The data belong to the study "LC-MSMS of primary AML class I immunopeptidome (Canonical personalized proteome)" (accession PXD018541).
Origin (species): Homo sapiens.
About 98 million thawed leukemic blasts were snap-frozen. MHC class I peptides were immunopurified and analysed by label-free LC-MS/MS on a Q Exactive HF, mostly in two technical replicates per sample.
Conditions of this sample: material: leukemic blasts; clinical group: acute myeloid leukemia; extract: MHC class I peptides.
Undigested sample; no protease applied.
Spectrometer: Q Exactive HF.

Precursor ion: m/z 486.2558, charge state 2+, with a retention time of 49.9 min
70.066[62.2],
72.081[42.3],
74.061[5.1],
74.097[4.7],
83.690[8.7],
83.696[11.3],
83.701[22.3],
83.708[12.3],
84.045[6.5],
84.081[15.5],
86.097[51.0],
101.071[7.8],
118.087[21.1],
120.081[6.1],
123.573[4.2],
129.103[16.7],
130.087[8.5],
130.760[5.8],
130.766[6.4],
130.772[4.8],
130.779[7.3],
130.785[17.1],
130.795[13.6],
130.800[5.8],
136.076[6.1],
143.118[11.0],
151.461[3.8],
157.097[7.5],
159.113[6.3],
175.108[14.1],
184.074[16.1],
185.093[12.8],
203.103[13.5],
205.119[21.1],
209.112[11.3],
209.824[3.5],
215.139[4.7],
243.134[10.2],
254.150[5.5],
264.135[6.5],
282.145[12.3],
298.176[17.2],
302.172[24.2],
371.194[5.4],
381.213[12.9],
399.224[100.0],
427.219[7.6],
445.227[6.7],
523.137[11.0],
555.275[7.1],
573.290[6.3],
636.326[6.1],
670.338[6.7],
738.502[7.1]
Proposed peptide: TTLEQPPSV
Reliability: 0.90
Competing matches: ITPSSSPSPV (confidence 0.05)
Theoretical neutral mass: 970.4971 Da
Explained intensity: 65%
Observed mass: 970.497 Da
Order not shown by the fragments: L3-E4
Labelled peaks (best match): 70.07 is immonium P, 72.08 is immonium V, 74.06 is a1, 84.05 is immonium E-H2O, 86.10 is immonium L/I, 101.07 is immonium Q, 118.09 is y1, 175.11 is a2, 185.09 is b2-H2O, 203.10 is b2, 205.12 is y2, 215.14 is int(TL), 243.13 is int(LE), 264.14 is int(PPS-H2O), 282.15 is int(PPS), 298.18 is b3-H2O, 302.17 is y3, 371.19 is int(LEQ), 381.21 is y4-H2O, 399.22 is y4, 427.22 is b4-H2O, 445.23 is b4, 555.28 is b5-H2O, 573.29 is b5, 670.34 is b6